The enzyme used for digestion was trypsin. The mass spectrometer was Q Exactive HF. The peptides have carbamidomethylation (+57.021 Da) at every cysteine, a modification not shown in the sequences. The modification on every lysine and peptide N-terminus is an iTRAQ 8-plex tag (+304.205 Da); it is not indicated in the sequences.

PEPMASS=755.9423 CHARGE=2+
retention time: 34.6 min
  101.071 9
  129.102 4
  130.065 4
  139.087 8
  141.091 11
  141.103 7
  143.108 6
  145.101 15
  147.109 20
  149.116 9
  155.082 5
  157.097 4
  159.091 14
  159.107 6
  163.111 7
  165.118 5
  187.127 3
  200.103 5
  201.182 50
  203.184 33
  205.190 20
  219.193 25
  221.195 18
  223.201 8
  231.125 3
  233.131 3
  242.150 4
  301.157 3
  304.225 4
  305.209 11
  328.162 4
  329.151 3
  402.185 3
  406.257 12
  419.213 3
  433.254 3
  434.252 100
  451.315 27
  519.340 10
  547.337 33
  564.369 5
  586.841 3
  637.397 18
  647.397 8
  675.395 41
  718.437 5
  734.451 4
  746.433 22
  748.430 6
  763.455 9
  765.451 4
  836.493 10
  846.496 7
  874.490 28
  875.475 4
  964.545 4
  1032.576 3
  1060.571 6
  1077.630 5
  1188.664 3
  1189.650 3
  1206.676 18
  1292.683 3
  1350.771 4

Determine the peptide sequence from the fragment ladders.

The precursor is at m/z 755.9423, its charge is 2+, and its neutral mass is 1509.870 Da.

Series: y; read from: C-terminus; start: water plus a proton (19.018):
y1 451.315: +432.297 = K(+304.21)
y2 637.397: +186.082 = W
y3 765.451: +128.054 = Q
y4 836.493: +71.042 = A
y5 964.545: +128.052 = Q
y6 1077.630: +113.085 = L/I
Last y ion to whole peptide (MH+): 433.25 = E with the terminal +304.21

From the N-terminus, the b series, with one proton (1.007) as its origin:
b1 434.252: +433.245 = E with the terminal +304.21
b2 547.337: +113.085 = L/I
b3 675.395: +128.058 = Q
b4 746.433: +71.038 = A
b5 874.490: +128.057 = Q
b6 1060.571: +186.081 = W
Whole peptide (MH+, less water) minus the last b ion: 432.30 = K(+304.21)

The matching sequence is EIQAQWK, which has a calculated mass of 1509.876 Da. The steps do not tell L from I, so the letters chosen there are not shown by the ladders.

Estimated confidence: very high, 99%
Peak identities:
y1: 451.315
y2: 637.397
y3: 765.451
y4: 836.493
y5: 964.545
y6: 1077.630
b1: 434.252
b2: 547.337
b3: 675.395
b4: 746.433
b5: 874.490
b6: 1060.571
y3-NH3: 748.430
a1: 406.257
a2: 519.340
a3: 647.397
a4: 718.437
a5: 846.496
a6: 1032.576
internal QA: 200.103
internal IQ: 242.150
internal QAQ: 328.162
imm(Q): 101.071
imm(W): 159.091
cleaved tag: 305.209